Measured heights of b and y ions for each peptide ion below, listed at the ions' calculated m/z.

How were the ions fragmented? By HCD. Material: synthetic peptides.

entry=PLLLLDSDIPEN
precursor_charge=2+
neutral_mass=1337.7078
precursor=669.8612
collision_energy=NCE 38
# M/Z,RelativeIntensity,annotation
133.061,29,y1
211.144,44,b2
262.103,13,y2
324.228,73,b3
359.156,100,y3
437.312,41,b4
472.240,1,y4
550.396,12,b5
665.423,13,b6
752.455,3,b7
867.482,31,b8
980.566,2,b9

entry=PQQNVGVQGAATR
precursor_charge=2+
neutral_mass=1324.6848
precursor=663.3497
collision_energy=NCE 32
# M/Z,RelativeIntensity,annotation
175.119,10,y1
226.119,65,b2
276.167,7,y2
347.204,7,y3
354.177,23,b3
468.220,25,b4
475.262,20,y5
567.289,20,b5
603.321,29,y6
624.310,5,b6
702.389,8,y7
759.411,100,y8
858.479,22,y9
972.522,41,y10
1100.581,57,y11
1228.639,4,y12

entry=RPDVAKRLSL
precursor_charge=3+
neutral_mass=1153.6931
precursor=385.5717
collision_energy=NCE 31
# M/Z,RelativeIntensity,annotation
132.102,12,y1
219.134,5,y2
254.161,11,b2
344.229,6,y6²⁺
369.188,100,b3
393.763,9,y7²⁺
412.248,9,b7²⁺
468.257,31,b4
488.319,17,y4
499.803,5,y9²⁺
512.307,7,b9²⁺
539.294,5,b5
616.414,37,y5
667.389,3,b6
687.451,29,y6
786.520,3,y7
901.547,3,y8
998.599,2,y9

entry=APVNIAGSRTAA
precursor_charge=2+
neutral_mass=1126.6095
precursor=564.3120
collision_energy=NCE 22
# M/Z,RelativeIntensity,annotation
495.293,50,b5
519.788,50,b11²⁺
528.793,33,y11²⁺
562.294,50,y6
566.330,17,b6
633.331,100,y7
746.416,17,y8
860.458,33,y9

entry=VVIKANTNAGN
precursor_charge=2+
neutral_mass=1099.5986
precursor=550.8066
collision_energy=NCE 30
# M/Z,RelativeIntensity,annotation
133.061,91,y1
190.082,59,y2
199.144,100,b2
261.119,22,y3
312.228,9,b3
375.162,6,y4
420.751,24,b8²⁺
456.269,20,b9²⁺
726.451,17,b7
789.385,22,y8
840.494,18,b8
902.469,60,y9
911.531,21,b9
968.552,16,b10
1001.537,8,y10

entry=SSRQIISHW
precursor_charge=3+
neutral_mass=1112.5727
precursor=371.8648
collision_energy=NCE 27
# M/Z,RelativeIntensity,annotation
166.090,1,b3²⁺
175.071,9,b2
205.097,13,y1
230.119,21,b4²⁺
271.640,6,y4²⁺
286.661,5,b5²⁺
328.182,1,y5²⁺
331.172,32,b3
342.156,63,y2
429.188,100,y3
459.231,94,b4
470.262,20,y7²⁺
513.778,52,y8²⁺
542.272,63,y4
572.315,50,b5
655.356,5,y5
685.399,9,b6
772.431,2,b7

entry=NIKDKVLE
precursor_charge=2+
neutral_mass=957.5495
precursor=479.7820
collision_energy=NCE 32
# M/Z,RelativeIntensity,annotation
148.060,38,y1
228.134,18,b2
261.145,43,y2
349.713,4,b6²⁺
356.229,2,b3
360.213,1,y3
366.219,13,y6²⁺
406.255,9,b7²⁺
422.761,16,y7²⁺
488.308,7,y4
599.351,11,b5
603.335,24,y5
698.420,25,b6
731.430,100,y6
811.504,4,b7
844.514,5,y7